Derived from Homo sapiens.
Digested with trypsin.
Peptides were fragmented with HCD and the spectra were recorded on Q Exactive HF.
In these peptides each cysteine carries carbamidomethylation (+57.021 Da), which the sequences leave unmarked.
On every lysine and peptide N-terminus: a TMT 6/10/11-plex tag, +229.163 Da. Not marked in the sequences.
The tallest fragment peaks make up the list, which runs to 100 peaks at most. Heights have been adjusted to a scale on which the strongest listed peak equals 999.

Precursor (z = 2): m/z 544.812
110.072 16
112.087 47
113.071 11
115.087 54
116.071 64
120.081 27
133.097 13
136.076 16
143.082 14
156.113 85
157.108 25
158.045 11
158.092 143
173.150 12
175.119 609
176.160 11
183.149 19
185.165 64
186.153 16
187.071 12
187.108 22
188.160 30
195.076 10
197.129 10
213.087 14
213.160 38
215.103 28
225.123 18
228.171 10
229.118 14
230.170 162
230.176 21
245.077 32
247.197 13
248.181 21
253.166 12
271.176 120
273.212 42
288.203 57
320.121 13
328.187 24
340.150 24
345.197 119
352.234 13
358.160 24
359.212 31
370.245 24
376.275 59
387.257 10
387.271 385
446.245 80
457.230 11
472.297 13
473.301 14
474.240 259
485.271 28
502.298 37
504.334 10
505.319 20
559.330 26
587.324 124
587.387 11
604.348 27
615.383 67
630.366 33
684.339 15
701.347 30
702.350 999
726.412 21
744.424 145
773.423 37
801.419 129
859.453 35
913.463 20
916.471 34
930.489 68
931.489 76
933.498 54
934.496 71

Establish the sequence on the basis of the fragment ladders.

The neutral mass calculated from the precursor m/z 544.812 and charge 2+ is 1087.609 Da.

y series | from C-terminus | start H2O + H+ (19.018):
y1 175.119: +156.101 = R
y2 288.203: +113.084 = L/I
y3 387.271: +99.068 = V
y4 502.298: +115.027 = D
y5 615.383: +113.085 = L/I
y6 744.424: +129.041 = E
MH+ exceeds the last y ion by 344.19, corresponding to D with the terminal +229.16

b fragments, read from the N-terminus, starting with one proton (1.007):
b1 345.197: +344.190 = D with the terminal +229.16
b2 474.240: +129.043 = E
b3 587.324: +113.084 = L/I
b4 702.350: +115.026 = D
b5 801.419: +99.069 = V
Taking water and the last b ion from MH+ leaves 269.19 = possibly L/I + R

With a calculated mass of 1087.608 Da, DEIDVLR is the matched peptide. The mass differences alone cannot distinguish L from I.

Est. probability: 99%
Fragment matches: {"175.119": "y1", "288.203": "y2", "387.271": "y3", "502.298": "y4", "615.383": "y5", "744.424": "y6", "345.197": "b1", "474.240": "b2", "587.324": "b3", "702.350": "b4", "801.419": "b5", "157.108": "y1-H2O", "158.092": "y1-NH3", "271.176": "y2-NH3", "370.245": "y3-NH3", "485.271": "y4-NH3", "726.412": "y6-H2O", "684.339": "b4-H2O", "446.245": "a2", "559.330": "a3", "773.423": "a5", "185.165": "int VL-CO", "187.108": "int DV-CO", "213.160": "int VL", "215.103": "int DV", "229.118": "int ID", "328.187": "int IDV", "340.150": "int EID-H2O", "358.160": "int EID", "457.230": "int EIDV", "112.087": "imm R-NH3", "230.170": "tag ion"}